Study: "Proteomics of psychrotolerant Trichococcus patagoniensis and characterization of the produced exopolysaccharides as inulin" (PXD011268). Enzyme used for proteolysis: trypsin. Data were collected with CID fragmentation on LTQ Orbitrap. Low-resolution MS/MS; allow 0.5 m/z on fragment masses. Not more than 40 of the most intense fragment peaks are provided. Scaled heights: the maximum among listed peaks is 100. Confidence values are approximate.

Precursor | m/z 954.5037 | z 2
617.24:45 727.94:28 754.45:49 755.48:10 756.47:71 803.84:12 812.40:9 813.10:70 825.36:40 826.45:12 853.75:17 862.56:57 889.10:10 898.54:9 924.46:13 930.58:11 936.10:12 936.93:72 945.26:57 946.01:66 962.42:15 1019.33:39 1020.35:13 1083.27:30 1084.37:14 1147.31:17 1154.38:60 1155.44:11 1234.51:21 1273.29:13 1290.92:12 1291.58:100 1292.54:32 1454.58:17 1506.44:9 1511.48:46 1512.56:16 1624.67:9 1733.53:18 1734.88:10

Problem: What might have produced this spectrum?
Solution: IAVIGYGSQGHAHSQNLR [secure]

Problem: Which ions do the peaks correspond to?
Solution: [(1291.58, "y12 or b13"), (756.47, "y14^2"), (813.10, "y15^2"), (1154.38, "b12"), (862.56, "y16^2"), (945.26, "p-H2O^2"), (754.45, "y6"), (1511.48, "y14"), (617.24, "y5 or b6"), (825.36, "y7"), (1019.33, "y9"), (1083.27, "b11"), (727.94, "y13^2"), (1234.51, "y11"), (1733.53, "b17"), (1454.58, "y13"), (1147.31, "y10"), (1512.56, "y14 isotope"), (962.42, "y8"), (1084.37, "b11 isotope"), (1020.35, "y9 isotope"), (826.45, "y7 isotope"), (803.84, "y15-H2O^2"), (1155.44, "b12 isotope"), (889.10, "y17-H2O^2 or b9"), (755.48, "y6 isotope"), (1506.44, "b15"), (1624.67, "y15")]

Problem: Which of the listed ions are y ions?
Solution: y6, y7, y8, y9, y10, y11, y13, y14, y15 and y16.

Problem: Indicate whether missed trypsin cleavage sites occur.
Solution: None were missed.

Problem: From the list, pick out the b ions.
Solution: b11, b12, b15 and b17.

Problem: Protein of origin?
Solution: Ketol-acid reductoisomerase (NADP(+)) (ilvC, A0A2T5IKW6), residues 20 to 37.